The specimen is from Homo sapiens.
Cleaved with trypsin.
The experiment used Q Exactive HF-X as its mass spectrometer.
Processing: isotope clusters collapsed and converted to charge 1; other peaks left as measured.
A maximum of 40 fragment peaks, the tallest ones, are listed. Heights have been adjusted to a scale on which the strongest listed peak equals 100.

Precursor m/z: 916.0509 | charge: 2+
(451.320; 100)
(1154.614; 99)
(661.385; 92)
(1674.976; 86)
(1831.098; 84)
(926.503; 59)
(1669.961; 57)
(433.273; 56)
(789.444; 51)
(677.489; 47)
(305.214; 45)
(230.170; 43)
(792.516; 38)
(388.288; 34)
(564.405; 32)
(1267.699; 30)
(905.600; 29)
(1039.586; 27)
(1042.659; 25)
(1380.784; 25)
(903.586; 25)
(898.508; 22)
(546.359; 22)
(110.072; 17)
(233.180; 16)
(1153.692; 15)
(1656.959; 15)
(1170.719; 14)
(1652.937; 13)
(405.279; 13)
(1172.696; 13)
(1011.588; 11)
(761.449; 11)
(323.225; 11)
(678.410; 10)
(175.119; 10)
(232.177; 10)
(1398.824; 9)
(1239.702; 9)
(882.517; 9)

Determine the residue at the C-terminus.
K, lysine.

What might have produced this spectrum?
[+304.2071]-QLDQHLDLLK[+304.2071] 99%

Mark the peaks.
m/z 110.07: immonium H
m/z 305.21: cleaved tag
m/z 405.28: a1
m/z 433.27: b1
m/z 451.32: y1
m/z 546.36: b2
m/z 564.41: y2
m/z 661.39: b3
m/z 677.49: y3
m/z 761.45: a4
m/z 789.44: b4
m/z 792.52: y4
m/z 898.51: a5
m/z 905.60: y5
m/z 926.50: b5
m/z 1011.59: a6
m/z 1039.59: b6
m/z 1042.66: y6
m/z 1153.69: y7-17
m/z 1154.61: b7
m/z 1170.72: y7
m/z 1239.70: a8
m/z 1267.70: b8
m/z 1380.78: b9
m/z 1398.82: y9
m/z 1831.10: precursor

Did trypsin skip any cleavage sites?
No site was missed.